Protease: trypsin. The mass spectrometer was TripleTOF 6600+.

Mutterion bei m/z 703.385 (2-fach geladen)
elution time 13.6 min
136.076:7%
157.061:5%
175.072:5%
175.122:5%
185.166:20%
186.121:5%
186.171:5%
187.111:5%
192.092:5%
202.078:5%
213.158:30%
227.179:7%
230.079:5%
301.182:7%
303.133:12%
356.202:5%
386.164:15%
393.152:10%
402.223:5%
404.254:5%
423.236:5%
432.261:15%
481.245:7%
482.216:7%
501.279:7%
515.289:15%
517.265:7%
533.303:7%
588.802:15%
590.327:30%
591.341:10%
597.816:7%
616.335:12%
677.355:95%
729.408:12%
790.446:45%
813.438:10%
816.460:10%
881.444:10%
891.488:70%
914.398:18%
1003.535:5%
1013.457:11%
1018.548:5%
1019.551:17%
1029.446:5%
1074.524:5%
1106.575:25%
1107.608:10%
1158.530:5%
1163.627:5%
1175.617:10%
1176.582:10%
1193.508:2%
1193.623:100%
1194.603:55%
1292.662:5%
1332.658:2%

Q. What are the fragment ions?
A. y12 = 1193.623 | y7 = 677.355 | y9 = 891.488 | y8 = 790.446 | b2 = 213.158 | y6 = 590.327 | y11 = 1106.575 | a2 = 185.166 | y10 = 1019.551 | y4 = 432.261 | b5 = 515.289 | y12-NH3²⁺ = 588.802 | b7 = 729.408 | b6 = 616.335 | internal-SSQ = 303.133 | b8 = 816.460 | y12-H2O = 1175.617 | y12-NH3 = 1176.582 | y10-H2O²⁺ = 501.279 | y5 = 533.303 | internal-SS-H2O = 157.061 | internal-SS = 175.072 | y1 = 175.122 | a2+i = 186.171 | y13 = 1292.662

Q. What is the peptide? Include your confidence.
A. IVSSQTISGTGSLR [near certain]

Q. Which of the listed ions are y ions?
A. y1, y4, y5, y6, y7, y8, y9, y10, y11, y12 and y13.

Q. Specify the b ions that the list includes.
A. b2, b5, b6, b7 and b8.